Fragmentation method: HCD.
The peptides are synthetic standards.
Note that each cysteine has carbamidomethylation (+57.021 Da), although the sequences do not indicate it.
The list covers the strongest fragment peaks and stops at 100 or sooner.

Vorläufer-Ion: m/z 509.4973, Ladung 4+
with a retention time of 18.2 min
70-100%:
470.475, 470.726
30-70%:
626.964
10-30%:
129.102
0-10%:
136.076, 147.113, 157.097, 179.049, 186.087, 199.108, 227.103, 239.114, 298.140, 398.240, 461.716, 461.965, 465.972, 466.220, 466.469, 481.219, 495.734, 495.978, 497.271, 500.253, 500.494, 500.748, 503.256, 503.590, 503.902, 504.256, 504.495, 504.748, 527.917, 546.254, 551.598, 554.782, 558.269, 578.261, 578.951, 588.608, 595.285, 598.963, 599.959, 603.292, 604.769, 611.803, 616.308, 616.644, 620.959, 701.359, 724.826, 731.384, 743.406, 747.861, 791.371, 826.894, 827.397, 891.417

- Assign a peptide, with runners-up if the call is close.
  GVPEASGSQNDGKHLCPPGK
Confidence in the match: firm, 99%

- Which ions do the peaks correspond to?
  y18++++ isotope 470.726, y18++++ 470.475, y18+++ 626.964, a2 129.102, y11++ 611.803, y16+++ 551.598, y16++ isotope 827.397, b2 157.097, y16++ 826.894, y9++ 497.271, y10++ 554.782, y15++ 791.371, y4 398.240, y17++ 891.417, y14++ 747.861, internal-PEA 298.140, y15+++ 527.917, y1 147.113, y11-NH3++ 603.292, y5 558.269